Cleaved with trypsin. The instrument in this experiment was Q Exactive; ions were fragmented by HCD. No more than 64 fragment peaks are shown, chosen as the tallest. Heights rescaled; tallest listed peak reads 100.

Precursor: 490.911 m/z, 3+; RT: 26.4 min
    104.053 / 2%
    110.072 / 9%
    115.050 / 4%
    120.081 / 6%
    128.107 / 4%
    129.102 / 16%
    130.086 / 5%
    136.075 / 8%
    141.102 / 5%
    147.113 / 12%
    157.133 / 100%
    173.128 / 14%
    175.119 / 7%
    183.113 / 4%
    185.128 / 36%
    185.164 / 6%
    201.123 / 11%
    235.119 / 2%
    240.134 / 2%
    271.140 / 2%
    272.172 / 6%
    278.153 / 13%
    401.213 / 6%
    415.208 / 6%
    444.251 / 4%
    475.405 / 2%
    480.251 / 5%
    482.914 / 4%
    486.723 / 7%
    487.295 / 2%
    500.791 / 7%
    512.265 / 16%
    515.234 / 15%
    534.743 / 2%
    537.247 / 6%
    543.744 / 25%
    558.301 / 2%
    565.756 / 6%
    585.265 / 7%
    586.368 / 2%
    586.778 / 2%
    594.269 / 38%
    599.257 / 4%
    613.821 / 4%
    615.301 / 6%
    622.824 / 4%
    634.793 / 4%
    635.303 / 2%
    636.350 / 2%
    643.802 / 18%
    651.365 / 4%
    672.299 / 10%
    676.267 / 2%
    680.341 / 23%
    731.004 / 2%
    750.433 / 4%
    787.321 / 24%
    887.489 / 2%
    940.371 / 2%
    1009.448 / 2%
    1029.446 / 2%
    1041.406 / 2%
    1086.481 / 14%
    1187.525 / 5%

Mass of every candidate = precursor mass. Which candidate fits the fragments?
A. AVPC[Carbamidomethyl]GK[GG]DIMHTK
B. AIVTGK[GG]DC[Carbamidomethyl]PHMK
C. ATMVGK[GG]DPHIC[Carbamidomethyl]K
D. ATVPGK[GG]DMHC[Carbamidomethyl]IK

Answer: B

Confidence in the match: high, 99%
Peak assignments:
104.053 immonium M
110.072 immonium H
129.102 y1-H2O
130.086 y1-NH3
147.113 y1
157.133 a2
173.128 int. VT-CO
183.113 int. VT-H2O
185.128 b2
201.123 int. VT
235.119 int. PH
278.153 y2
401.213 int. TGK[GG]
415.208 y3
512.265 y4
515.234 y7 2+
534.743 y8-H2O 2+
543.744 y8 2+
585.265 y9-H2O 2+
594.269 y9 2+
634.793 y10-H2O 2+
643.802 y10 2+
672.299 y5
787.321 y6
1086.481 y8
1187.525 y9